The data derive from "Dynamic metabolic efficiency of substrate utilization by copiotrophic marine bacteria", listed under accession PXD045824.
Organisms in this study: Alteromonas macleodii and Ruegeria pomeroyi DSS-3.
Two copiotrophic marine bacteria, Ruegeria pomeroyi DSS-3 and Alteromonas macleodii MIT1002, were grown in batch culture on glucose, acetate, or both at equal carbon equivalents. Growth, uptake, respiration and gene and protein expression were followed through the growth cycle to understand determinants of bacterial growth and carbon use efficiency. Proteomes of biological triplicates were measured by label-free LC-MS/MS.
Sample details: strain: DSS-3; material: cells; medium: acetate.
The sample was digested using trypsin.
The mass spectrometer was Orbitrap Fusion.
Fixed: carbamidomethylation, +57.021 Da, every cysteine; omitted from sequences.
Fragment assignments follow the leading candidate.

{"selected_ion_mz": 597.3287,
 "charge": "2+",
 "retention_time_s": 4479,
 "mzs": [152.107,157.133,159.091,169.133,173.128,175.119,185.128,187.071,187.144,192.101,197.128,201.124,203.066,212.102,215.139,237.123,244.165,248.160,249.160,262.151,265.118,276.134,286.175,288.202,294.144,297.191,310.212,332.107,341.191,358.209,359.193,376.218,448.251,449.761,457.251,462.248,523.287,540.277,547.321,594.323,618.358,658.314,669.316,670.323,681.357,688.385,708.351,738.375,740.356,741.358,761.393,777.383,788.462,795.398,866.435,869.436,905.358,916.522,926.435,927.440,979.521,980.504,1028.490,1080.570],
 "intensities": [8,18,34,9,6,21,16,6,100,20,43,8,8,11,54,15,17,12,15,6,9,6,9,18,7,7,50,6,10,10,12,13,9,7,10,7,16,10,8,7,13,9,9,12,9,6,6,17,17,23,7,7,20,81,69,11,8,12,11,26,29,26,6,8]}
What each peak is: 248.160 (y2 +TK); 376.218 (y3 +Q); 523.287 (y4 +F); 594.323 (y5 +A); 681.357 (y6 +S); 738.375 (y7 +G); 795.398 (y8 +G); 866.435 (y9 +A); 979.521 (y10 +L); 1080.570 (y11 +T); 215.139 (b2 +LT); 358.209 (y3-H2O); 359.193 (y3-NH3); 777.383 (y8-H2O); 197.128 (b2-H2O); 310.212 (b3-H2O); 187.144 (a2); 157.133 (internal LA-CO); 185.128 (internal LA); 276.134 (internal FQ); 286.175 (internal TLA)
Possible sequences:
* LTLAGGSAFQTK (99%)
Theoretical neutral mass: 1192.6452 Da; Precursor mass error: -2.0 ppm; Source protein: Transcriptional regulator, LysR family (SPO3779, Q5LLY6); Organism: Ruegeria pomeroyi; Observed mass: 1192.643 Da
Probably mixed in: YTWAETYTR, charge 2, m/z 595.78; its peaks: 175.119 (y1); 265.118 (b2); 540.277 (y4); 669.316 (y5); 740.356 (y6); 926.435 (y7)